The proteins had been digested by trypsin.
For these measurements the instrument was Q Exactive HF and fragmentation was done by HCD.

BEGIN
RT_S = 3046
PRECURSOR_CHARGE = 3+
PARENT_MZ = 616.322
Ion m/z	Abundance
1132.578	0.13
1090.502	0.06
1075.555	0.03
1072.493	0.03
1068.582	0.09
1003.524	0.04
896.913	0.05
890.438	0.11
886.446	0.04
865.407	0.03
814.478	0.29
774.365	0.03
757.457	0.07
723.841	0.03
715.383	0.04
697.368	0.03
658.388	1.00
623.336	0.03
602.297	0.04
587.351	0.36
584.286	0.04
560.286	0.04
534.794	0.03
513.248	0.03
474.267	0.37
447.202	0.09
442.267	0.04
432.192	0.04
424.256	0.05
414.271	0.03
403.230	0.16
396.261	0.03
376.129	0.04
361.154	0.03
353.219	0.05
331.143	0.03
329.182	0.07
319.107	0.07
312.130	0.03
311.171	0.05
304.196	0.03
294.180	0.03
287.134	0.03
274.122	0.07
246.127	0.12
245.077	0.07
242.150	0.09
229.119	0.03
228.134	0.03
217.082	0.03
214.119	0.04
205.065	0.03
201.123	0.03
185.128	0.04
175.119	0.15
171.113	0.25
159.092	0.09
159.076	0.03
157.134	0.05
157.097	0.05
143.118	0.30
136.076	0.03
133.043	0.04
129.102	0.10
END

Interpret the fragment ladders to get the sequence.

For the precursor at m/z 616.322 in charge state 3+, the neutral mass is 1845.944 Da.

y series, C-terminal end first, starting from the mass of water plus a proton (19.018):
y1 175.119: +156.101 = R
y3 403.230: +228.111 = possibly D + L/I, or E + V, or M + P
y4 474.267: +71.037 = A
y5 587.351: +113.084 = L/I
y6 658.388: +71.037 = A
y7 757.457: +99.069 = V
y8 814.478: +57.021 = G
y(n) 1075.555: +261.077 = possibly C(+57.02) + T, or M(+15.99) + N
y(n) 1132.578: +57.023 = G
MH+ minus the last y ion: 714.37 = residues left unassigned

b series read N-terminus first; origin at a proton (1.007):
b2 171.113: +170.106 = possibly A + V, or G + L/I
b3 242.150: +71.037 = A
b4 329.182: +87.032 = S
b5 442.267: +113.085 = L/I
b6 602.297: +160.030 = C(+57.02)
b7 715.383: +113.086 = L/I
b(n) 886.446: +171.063 = possibly G + N
b(n) 1090.502: +204.056 = possibly G + M(+15.99)

Across the two ladders, b 886.446 to the complement of y 1075.555: 114.04 = tentatively N, or G + G
Across the two ladders, b 886.446 to the complement of y 814.478: 147.03 = M(+15.99)

The steps fix [170.106 Da]ASLC(cam)LG[114.04 Da]M(ox)GVALA[228.111 Da]R, where a mass stands for residues that they leave open. L = Leu or Ile.

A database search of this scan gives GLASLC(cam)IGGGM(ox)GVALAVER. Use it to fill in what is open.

- GL: calculated 170.106, observed 170.106
- GG: calculated 114.043, observed 114.04
- VE: calculated 228.111, observed 228.111
The whole peptide comes to 1845.944 Da, against 1845.944 measured.

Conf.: 99%
What each peak is: 129.10 [int(GV-28)] | 133.04 [imm. C(cam)] | 143.12 [a2] | 157.10 [int(GV)] | 157.13 [int(LA-28)] | 159.08 [int(AS)] | 171.11 [b2] | 175.12 [y1] | 185.13 [int(LA)] | 201.12 [int(SL)] | 205.07 [int(GM(ox))] | 228.13 [int(IGG)] | 229.12 [int(VE)] | 242.15 [b3] | 246.13 [int(LC(cam)-28)] | 274.12 [int(LC(cam))] | 287.13 [y2-17] | 294.18 [y5^2+] | 311.17 [b4-18] | 319.11 [int(GGGM(ox))] | 329.18 [b4] | 331.14 [int(C(cam)IG)] | 361.15 [int(SLC(cam))] | 403.23 [y3] | 414.27 [a5] | 424.26 [b5-18] | 432.19 [int(ASLC(cam))] | 442.27 [b5] | 474.27 [y4] | 584.29 [b6-18] | 587.35 [y5] | 602.30 [b6] | 623.34 [y13^2+] | 658.39 [y6] | 697.37 [b7-18] | 715.38 [b7] | 757.46 [y7] | 814.48 [y8] | 886.45 [b10] | 1068.58 [y12-64] | 1072.49 [b12-18] | 1075.56 [y11] | 1090.50 [b12] | 1132.58 [y12]